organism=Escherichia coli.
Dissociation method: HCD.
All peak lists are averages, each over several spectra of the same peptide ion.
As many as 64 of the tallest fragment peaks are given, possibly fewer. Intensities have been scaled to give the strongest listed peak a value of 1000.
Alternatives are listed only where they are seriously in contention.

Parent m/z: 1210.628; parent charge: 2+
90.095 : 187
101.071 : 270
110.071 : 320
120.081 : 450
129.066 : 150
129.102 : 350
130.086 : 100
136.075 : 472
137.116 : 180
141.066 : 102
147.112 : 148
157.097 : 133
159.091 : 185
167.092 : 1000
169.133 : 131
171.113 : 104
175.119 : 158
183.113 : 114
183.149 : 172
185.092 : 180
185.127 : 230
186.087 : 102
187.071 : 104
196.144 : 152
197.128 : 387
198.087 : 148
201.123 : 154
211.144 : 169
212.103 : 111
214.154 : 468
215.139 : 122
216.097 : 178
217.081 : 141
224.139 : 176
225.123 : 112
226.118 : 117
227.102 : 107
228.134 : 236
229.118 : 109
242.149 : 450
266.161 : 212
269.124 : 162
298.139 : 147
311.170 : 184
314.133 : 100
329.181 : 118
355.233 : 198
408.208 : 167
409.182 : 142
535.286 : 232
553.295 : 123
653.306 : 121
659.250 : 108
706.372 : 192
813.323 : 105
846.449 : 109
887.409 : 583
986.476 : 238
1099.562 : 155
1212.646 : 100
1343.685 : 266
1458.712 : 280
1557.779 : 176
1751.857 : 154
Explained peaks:
887.409: y7+
986.476: y8+
1099.562: y9+
1212.646: y10+
1343.685: y11+
1458.712: y12+
1557.779: y13+
1751.857: y14+
242.149: b2+
355.233: b3+
224.139: b2-H2O+
225.123: b2-NH3+
553.295: b5-NH3+
846.449: b7-NH3+
101.071: a1+
214.154: a2+
311.170: internal INT-H2O
329.181: internal INT
409.182: internal H[Carbamidomethyl]VD
110.071: Imm-H
Candidates, best first:
- QLINTVH[Carbamidomethyl]VDMLIVPLRDEEE	99%
PTMs: carbamidomethylation on H7
Calculated mass: 2419.2417 Da
Explained intensity: 35%
Backbone bonds with an ion: 10 of 19
From protein: Universal stress protein A (uspA, P0AED0)
Residues: 125-144
Taxon: Escherichia coli
Stretches of unproven order: Q1-L2, N4-V6, P14-E20